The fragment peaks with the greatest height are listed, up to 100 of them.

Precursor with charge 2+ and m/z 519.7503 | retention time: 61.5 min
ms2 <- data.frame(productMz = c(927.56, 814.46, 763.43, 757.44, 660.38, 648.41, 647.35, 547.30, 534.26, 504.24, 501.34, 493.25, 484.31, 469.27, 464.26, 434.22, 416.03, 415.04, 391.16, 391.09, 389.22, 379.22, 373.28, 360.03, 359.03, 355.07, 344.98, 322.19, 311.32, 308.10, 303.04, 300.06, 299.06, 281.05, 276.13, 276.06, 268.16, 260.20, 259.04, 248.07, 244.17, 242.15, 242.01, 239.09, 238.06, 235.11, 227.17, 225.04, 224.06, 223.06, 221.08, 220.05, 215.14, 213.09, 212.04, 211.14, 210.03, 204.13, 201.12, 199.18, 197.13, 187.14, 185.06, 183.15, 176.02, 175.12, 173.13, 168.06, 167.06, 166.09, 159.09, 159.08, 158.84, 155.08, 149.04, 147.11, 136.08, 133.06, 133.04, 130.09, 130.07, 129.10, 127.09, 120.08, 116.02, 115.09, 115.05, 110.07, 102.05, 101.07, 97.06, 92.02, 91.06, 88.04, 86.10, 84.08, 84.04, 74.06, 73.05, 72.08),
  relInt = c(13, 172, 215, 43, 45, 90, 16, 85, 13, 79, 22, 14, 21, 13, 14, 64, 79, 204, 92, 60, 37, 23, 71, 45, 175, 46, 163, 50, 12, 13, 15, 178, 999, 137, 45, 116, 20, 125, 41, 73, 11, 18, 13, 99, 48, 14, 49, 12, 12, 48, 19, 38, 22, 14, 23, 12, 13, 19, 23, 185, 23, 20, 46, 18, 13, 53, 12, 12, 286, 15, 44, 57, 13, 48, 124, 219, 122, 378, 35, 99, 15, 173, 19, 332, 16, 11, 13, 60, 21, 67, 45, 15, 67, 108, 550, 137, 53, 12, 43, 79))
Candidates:
1. DC(cam)DFQLLK (99%)
Modified residues: carbamidomethylation on C2 | Theoretical neutral mass: 1037.4852 Da | Error: +0.8 ppm | Explained intensity: 35% | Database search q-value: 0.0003 | From protein: Alpha-2-HS-glycoprotein (AHSG, P02765) | Neutral mass: 1037.486 Da | Termini: one end was not made by the enzyme | Order taken from the database: D1-C2
Fragment assignments: 84.04 Q-17 immonium | 84.08 K-17 immonium | 86.10 L/I immonium | 88.04 a1 | 101.07 Q immonium | 120.08 F immonium | 129.10 y1-18 | 130.09 y1-17 | 133.04 C(cam) immonium | 147.11 y1 | 248.07 a2 | 260.20 y2 | 276.06 b2 | 373.28 y3 | 389.22 internal FQL | 391.09 b3 | 391.16 internal DFQ | 484.31 y4-17 | 501.34 y4 | 504.24 internal DFQL | 648.41 y5 | 763.43 y6

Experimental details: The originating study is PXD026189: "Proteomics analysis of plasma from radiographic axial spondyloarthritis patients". Organism of origin: Homo sapiens. Sample details: material: depleted plasma; treatment: adalimumab; clinical group: axial spondyloarthritis, non-responder. The protein sample was treated with trypsin for digestion. Mass spectrometer used: Q Exactive HF.